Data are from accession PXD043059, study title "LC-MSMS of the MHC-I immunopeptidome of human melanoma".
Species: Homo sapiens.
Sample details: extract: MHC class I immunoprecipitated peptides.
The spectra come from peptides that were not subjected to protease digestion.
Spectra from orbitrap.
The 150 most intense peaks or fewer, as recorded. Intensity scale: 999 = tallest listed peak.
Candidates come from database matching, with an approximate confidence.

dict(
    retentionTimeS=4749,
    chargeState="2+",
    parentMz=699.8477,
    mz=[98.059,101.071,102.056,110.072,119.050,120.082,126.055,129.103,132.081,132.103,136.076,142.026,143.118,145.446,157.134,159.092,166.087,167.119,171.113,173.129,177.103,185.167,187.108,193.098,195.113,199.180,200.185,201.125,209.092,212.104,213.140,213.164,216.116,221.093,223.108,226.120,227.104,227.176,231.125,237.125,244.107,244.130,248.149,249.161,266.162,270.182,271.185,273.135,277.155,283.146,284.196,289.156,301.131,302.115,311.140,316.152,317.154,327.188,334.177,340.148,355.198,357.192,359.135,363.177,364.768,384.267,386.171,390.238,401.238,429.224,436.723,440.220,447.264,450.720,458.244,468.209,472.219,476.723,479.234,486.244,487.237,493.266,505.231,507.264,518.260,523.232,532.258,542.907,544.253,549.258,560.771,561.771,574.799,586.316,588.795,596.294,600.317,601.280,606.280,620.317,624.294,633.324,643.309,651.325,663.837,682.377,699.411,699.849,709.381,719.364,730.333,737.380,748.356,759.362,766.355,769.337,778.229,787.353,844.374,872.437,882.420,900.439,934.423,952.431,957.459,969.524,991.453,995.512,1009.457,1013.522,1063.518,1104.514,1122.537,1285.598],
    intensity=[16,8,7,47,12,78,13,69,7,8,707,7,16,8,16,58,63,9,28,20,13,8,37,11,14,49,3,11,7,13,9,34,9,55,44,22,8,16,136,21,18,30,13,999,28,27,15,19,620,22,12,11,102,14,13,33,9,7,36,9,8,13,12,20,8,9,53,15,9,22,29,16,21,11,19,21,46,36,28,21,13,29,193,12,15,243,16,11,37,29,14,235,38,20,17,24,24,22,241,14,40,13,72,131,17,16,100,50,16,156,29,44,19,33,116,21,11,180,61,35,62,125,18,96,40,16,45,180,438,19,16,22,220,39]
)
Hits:
  LYIGWDKHYGF: very high
PTMs: none
Formula: C70H91N15O16
Monoisotopic mass: 1397.6768 Da
Mass error: +2.9 ppm
Share of listed intensity explained: 68%
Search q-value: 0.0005
Observed mass: 1397.681 Da
Order not shown by the fragments: none
Explained peaks: a2 249.161, Y immonium 136.076, b2 277.155, y8 1009.457, y4 523.232, y9++ 561.771, y9 1122.537, y8++ 505.231, b8-H2O 995.512, y5 651.325, y6 766.355, internal HY 301.131, y7 952.431, F immonium 120.082, y10++ 643.309, y1 166.087, W immonium 159.092, internal YG 221.093, y3 386.171, parent++ 699.849, H immonium 110.072, internal IGWD 472.219, y8-H2O 991.453, y2 223.108, y10 1285.598, internal DKHY 544.253, y7++ 476.723, internal YIG 334.177, internal DK 244.130, internal KH 266.162, internal IG 171.113, y9-H2O 1104.514, internal KHY 429.224, internal KHYG 486.244, y7-NH3++ 468.209, b4 447.264, b8 1013.522, internal HY-CO 273.135, internal GW 244.107, y7-H2O 934.423, b9++ 588.795, internal IG-CO 143.118, b3 390.238, internal WD 302.115, internal IGW 357.192, internal GWD 359.135, b8++ 507.264, internal YG-CO 193.098